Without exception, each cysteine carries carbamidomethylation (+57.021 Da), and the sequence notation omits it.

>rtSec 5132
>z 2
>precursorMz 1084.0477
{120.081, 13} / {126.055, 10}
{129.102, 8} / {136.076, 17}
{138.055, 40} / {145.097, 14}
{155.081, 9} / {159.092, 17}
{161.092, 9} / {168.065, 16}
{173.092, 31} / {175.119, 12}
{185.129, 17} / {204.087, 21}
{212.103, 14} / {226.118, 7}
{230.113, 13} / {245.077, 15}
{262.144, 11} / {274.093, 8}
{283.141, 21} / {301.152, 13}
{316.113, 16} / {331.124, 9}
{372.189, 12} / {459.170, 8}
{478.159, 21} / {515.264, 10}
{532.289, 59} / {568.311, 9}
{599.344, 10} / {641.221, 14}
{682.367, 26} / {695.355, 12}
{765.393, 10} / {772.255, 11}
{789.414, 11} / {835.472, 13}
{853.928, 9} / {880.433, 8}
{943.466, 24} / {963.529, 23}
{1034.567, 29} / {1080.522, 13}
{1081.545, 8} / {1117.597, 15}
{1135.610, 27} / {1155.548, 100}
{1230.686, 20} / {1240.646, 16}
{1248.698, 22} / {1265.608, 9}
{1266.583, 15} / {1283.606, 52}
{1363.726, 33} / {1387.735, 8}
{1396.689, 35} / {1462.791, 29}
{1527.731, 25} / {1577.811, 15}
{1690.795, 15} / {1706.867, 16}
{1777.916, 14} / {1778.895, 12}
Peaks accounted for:
161.092,y2
262.144,y3
185.129,b2
599.344,b6
835.472,b8
963.529,b9
1034.567,b10
1135.610,b11
568.311,b11(2+)
1248.698,b12
1363.726,b13
682.367,b13(2+)
1462.791,b14
1577.811,b15
789.414,b15(2+)
1706.867,b16
853.928,b16(2+)
1777.916,b17
372.189,y5-H2O
1117.597,b11-H2O
1230.686,b12-H2O
212.103,int GAT-H2O
230.113,int GAT
283.141,int QAT-H2O
301.152,int QAT
316.113,int DEA
Proposed peptide: LAVSEVVHQATLDVDEAGATAA
Certainty: confident
Competing matches: -
PTMs: none | Calculated mass: 2166.0804 Da | Error: +0.2 ppm | Backbone bonds with an ion: 14 of 21 | Source protein: Thyroxine-binding globulin (LOC127375470, A0A8P4KNY5) | Protein positions: 347-368 | Species: Dicentrarchus labrax | Neutral mass: 2166.081 Da | Residues the ladder does not order: L1-A2, V3-V6, V7-H8, G18-A19

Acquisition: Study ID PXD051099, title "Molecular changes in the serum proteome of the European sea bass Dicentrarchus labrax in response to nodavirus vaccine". The sample originates from Dicentrarchus labrax. Proteins were digested with trypsin. The data come from Orbitrap Exploris 480.